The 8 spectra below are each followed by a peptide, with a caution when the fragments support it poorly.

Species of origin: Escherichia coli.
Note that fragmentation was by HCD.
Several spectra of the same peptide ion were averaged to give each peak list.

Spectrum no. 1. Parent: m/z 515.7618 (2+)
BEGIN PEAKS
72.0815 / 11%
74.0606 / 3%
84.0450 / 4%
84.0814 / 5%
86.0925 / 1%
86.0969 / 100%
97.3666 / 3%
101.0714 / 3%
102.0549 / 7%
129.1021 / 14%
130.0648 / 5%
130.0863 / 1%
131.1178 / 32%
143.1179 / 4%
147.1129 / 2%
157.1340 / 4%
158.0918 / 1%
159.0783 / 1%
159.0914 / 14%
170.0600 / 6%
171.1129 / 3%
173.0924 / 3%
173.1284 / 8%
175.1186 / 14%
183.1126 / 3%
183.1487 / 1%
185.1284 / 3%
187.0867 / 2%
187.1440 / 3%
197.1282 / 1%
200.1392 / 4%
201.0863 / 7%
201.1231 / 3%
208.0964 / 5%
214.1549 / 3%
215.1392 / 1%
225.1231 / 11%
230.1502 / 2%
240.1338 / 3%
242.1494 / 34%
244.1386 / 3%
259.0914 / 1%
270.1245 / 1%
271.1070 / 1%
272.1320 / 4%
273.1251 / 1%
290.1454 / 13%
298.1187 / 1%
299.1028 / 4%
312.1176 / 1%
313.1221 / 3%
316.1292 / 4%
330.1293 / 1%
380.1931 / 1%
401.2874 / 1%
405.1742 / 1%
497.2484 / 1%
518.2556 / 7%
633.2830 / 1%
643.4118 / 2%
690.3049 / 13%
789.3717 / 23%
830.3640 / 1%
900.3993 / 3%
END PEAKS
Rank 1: LQVGDLDN[Deamidated]R [0.99]
Calculated monoisotopic mass: 1029.5091 Da; Order not shown by the fragments: L1-Q2
Peaks accounted for:
ion	m/z
y1	175.1186
y2	290.1454
y3	405.1742
y4	518.2556
y5	633.2830
y6	690.3049
y7	789.3717
b2	242.1494
y1-NH3	158.0918
y2-H2O	272.1320
y8-NH3	900.3993
b2-NH3	225.1231
a2	214.1549
imm. V	72.0815
imm. Q-NH3	84.0450
imm. L/I	86.0969
imm. Q	101.0714

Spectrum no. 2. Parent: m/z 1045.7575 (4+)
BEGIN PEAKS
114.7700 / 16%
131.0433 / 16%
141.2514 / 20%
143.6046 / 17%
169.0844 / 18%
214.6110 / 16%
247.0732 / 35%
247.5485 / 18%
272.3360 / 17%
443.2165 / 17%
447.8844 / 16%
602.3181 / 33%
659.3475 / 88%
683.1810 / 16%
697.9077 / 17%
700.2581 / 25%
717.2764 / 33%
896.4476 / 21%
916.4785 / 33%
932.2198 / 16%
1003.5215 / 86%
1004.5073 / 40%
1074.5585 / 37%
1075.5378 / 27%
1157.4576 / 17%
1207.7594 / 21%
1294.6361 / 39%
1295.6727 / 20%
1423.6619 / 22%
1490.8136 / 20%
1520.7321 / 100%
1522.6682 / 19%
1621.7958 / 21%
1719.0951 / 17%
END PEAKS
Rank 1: MDNGEGLPQYIKDHPIYYAGPAKTPEGYASGSLGPTTAGR [0.90]
Calculated monoisotopic mass: 4179.0008 Da; Order not shown by the fragments: M1-D2, N3-L7, P8-K23, G27-Y28, G31-L33, P35-R40
Peaks accounted for:
ion	m/z
y6	602.3181
y7	659.3475
y10	916.4785
y11	1003.5215
y12	1074.5585
y14	1294.6361
y15	1423.6619
y16	1520.7321
y17	1621.7958
b2	247.0732
b7	717.2764
b7-NH3	700.2581
b16-NH3^2	896.4476

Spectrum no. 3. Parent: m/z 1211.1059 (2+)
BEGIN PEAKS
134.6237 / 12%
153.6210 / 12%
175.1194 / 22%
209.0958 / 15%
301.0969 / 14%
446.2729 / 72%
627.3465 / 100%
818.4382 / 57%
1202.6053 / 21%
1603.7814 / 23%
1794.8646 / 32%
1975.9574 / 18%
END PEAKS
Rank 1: LLREDHYEVYGLDIGSDAISR [0.60]; else something else [0.40]
Peaks accounted for:
ion	m/z
y1	175.1194
y4	446.2729
y8	818.4382
y16	1794.8646
b5	627.3465
b13	1603.7814
b17	1975.9574
p-NH3^2	1202.6053

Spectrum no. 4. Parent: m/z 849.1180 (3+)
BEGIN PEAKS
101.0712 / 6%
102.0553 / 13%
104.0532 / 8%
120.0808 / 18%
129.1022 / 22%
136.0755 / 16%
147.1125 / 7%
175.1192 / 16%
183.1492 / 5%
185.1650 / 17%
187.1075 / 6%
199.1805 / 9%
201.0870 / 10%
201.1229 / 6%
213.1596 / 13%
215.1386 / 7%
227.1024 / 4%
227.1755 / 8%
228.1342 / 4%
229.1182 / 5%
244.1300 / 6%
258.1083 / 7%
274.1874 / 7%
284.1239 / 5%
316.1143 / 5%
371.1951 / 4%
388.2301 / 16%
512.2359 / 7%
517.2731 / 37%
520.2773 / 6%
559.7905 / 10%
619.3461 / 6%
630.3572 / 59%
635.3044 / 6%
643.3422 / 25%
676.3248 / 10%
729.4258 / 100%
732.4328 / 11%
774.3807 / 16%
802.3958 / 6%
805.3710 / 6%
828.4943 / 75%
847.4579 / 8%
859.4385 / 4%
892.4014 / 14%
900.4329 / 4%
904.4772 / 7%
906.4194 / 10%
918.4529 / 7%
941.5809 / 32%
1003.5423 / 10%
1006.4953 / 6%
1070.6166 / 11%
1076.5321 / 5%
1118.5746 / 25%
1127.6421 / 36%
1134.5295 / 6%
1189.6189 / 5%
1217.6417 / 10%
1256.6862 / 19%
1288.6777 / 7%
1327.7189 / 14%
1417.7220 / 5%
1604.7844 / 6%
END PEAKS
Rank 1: LVKDYLDGVDVAEGELVVLEN[Deamidated]VR [0.99]
Calculated monoisotopic mass: 2544.3323 Da; Order not shown by the fragments: L1-V2, K3-Y5, G14-E15, L16-N21
Peaks accounted for:
ion	m/z
y1	175.1192
y2	274.1874
b2	213.1596
b5	619.3461
b6	732.4328
b7	847.4579
b8	904.4772
b9	1003.5423
b10	1118.5746
b10^2	559.7905
b11	1217.6417
b12	1288.6777
b13	1417.7220
b15^2	802.3958
a2	185.1650
imm. E	102.0553
imm. Y	136.0755

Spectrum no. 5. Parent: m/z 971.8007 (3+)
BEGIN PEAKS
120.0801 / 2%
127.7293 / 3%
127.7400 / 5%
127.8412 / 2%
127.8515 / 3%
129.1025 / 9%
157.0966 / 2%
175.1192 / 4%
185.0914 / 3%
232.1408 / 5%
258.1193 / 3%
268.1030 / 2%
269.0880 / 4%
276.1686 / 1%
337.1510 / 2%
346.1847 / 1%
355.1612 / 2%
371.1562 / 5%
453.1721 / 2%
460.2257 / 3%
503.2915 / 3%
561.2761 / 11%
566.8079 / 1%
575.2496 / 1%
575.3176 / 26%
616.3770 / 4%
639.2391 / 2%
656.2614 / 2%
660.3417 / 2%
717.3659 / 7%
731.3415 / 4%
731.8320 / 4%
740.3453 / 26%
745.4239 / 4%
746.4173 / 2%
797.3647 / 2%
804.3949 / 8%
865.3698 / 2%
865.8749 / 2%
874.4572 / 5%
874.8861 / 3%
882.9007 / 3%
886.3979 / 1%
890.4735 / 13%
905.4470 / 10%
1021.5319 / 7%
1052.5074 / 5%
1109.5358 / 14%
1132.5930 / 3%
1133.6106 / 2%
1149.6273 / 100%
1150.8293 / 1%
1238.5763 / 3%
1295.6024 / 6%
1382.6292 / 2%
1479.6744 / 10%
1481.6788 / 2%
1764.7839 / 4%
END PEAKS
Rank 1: LNFAVQYQGKNGNPSGEGFTSGVTNNGR [0.99]
Calculated monoisotopic mass: 2912.3801 Da; Order not shown by the fragments: L1-K10, N11-G12
Peaks accounted for:
ion	m/z
y1	175.1192
y2	232.1408
y3	346.1847
y4	460.2257
y5	561.2761
y6	660.3417
y7	717.3659
y8	804.3949
y9	905.4470
y10	1052.5074
y11	1109.5358
y12	1238.5763
y13	1295.6024
y14	1382.6292
y15	1479.6744
y15^2	740.3453
y16^2	797.3647
y18	1764.7839
y18^2	882.9007
y15-H2O^2	731.3415
y15-NH3^2	731.8320
b10-NH3	1132.5930
internal GV-CO	129.1025
internal GV	157.0966
internal PS	185.0914
internal PSGE	371.1562
internal PSGEGF	575.2496
imm. F	120.0801
b10-NH3 13C	1133.6106

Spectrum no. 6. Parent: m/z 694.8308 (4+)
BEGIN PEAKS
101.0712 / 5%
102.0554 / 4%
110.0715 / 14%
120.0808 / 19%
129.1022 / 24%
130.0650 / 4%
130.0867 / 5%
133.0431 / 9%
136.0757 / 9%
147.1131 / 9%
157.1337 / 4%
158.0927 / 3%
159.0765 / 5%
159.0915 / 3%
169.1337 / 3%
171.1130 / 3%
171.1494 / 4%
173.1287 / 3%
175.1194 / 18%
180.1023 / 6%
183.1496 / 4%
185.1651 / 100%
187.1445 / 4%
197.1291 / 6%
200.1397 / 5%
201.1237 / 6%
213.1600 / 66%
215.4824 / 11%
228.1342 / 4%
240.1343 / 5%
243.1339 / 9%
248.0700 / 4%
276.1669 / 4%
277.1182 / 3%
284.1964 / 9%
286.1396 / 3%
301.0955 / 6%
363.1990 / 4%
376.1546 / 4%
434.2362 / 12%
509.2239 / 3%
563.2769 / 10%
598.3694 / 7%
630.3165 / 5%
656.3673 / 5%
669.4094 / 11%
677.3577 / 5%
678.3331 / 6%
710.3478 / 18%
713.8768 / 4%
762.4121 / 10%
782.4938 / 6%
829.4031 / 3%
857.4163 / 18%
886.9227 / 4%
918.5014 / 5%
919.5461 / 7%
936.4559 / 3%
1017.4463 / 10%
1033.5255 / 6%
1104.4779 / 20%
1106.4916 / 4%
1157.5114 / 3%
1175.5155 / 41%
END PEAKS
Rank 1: LM[Oxidation]DLTTLN[Deamidated]DDDTDEKVIALC[Carbamidomethyl]HQAK [0.60]; else something else [0.40]
Peaks accounted for:
ion	m/z
y1	147.1131
b3	376.1546
y1-H2O	129.1022
y1-NH3	130.0867
y2-H2O	200.1397
y2-NH3	201.1237
b2-CH4SO	197.1291
b9-NH3	1017.4463
imm. Q	101.0712
imm. E	102.0554
imm. H	110.0715
imm. C(cam)	133.0431

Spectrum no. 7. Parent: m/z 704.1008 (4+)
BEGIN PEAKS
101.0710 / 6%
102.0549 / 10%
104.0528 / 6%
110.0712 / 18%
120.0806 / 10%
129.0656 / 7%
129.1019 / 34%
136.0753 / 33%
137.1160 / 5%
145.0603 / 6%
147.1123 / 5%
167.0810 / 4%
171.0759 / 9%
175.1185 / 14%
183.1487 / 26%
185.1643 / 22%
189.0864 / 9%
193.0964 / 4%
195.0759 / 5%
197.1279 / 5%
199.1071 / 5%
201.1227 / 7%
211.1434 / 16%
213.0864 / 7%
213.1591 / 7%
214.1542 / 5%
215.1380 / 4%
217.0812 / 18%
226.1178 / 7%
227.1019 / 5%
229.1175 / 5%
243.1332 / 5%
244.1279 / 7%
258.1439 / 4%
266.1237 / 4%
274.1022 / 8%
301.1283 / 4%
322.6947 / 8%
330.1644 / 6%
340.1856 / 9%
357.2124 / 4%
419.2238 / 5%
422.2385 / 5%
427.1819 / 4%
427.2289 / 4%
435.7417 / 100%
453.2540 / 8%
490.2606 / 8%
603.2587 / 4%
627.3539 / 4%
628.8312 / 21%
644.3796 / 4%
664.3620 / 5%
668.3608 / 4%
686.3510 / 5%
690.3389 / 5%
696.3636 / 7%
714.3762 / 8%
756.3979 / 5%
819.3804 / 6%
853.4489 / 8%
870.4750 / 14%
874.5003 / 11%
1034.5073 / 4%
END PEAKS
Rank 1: LVEYHQMTAPLIGYYSKEAEAGNTK [0.90]
Calculated monoisotopic mass: 2812.3742 Da; Order not shown by the fragments: L1-V2, E3-Y15, S16-K17, A19-E20, G22-T24
Peaks accounted for:
ion	m/z
y1	147.1123
y4	419.2238
y5	490.2606
y7	690.3389
y8	819.3804
y10	1034.5073
b2	213.1591
y1-H2O	129.1019
a2	185.1643
imm. Q	101.0710
imm. E	102.0549
imm. M	104.0528
imm. H	110.0712
imm. Y	136.0753

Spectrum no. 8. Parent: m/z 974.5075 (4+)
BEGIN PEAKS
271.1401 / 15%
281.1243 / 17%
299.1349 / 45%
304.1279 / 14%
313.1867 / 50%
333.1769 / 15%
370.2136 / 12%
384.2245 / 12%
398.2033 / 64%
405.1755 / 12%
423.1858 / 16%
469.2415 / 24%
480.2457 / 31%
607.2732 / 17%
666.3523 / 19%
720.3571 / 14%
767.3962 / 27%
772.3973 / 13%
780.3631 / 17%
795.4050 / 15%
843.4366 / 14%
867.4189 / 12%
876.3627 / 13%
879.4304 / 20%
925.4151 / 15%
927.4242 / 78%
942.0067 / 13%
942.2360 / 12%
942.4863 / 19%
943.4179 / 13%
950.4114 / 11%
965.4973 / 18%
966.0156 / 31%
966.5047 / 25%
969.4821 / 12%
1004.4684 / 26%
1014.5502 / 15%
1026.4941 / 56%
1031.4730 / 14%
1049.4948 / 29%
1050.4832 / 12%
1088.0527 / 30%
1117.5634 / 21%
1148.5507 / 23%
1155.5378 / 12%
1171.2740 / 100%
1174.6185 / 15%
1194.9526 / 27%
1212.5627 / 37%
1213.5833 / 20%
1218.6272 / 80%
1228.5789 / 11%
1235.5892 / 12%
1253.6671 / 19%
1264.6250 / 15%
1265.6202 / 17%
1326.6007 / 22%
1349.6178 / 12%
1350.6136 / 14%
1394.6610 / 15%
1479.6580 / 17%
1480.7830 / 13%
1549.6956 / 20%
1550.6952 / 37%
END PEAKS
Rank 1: LQAAPEEDLRPTLTGKPLSEEVQEVLEERDALYR [0.60]; else something else [0.40]
Peaks accounted for:
ion	m/z
y18^2	1088.0527
y26^3	1014.5502
y30^3	1171.2740
y31^3	1194.9526
y32^3	1218.6272
b3	313.1867
b4	384.2245
internal QAA	271.1401